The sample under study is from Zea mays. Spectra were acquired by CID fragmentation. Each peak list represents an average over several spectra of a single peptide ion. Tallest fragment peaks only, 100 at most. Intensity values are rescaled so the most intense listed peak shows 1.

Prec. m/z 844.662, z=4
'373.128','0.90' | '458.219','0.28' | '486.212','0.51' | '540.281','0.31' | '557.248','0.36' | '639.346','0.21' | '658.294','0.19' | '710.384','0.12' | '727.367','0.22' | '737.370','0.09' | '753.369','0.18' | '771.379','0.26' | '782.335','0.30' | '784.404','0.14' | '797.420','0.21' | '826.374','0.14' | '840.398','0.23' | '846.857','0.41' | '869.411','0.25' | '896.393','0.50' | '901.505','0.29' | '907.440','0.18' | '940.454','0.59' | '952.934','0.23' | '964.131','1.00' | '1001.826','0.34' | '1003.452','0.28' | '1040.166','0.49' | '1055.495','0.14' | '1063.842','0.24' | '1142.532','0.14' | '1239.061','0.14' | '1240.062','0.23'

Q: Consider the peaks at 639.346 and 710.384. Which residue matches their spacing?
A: Observed difference: 71.038. Matching residue: alanine (A). Residue mass: 71.037.

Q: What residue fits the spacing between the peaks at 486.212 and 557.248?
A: That is a gap of 71.036, so it matches alanine (A) (residue mass 71.037).

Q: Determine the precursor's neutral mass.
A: The m/z less the proton mass (1.00728), all multiplied by 4, is 3374.619 Da.

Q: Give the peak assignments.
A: 540.28 -> y4 | 639.35 -> y5 +V | 710.38 -> y6 +A | 797.42 -> y7 +S | 1055.50 -> y9 +EE | 1142.53 -> y10 +S | 782.34 -> y13++ +EEY | 846.86 -> y14++ +E | 896.39 -> y15++ +V | 952.93 -> y16++ +L | 1003.45 -> y17++ +T | 1239.06 -> y21++ | 826.37 -> y21+++ | 940.45 -> y24+++ +TLK | 964.13 -> y25+++ +A | 1001.83 -> y26+++ +I | 1040.17 -> y27+++ +D | 1063.84 -> y28+++ +A | 373.13 -> b4 | 486.21 -> b5 +I | 557.25 -> b6 +A | 658.29 -> b7 +T | 771.38 -> b8 +L | 753.37 -> b8-H2O | 727.37 -> b14-H2O++ | 458.22 -> a5 | 840.40 -> precursor-NH3++++

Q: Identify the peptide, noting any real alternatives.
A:
1. DAADIATLKPC[Carbamidomethyl]TLTLVEEEYSEESAVEHVR	high, 99%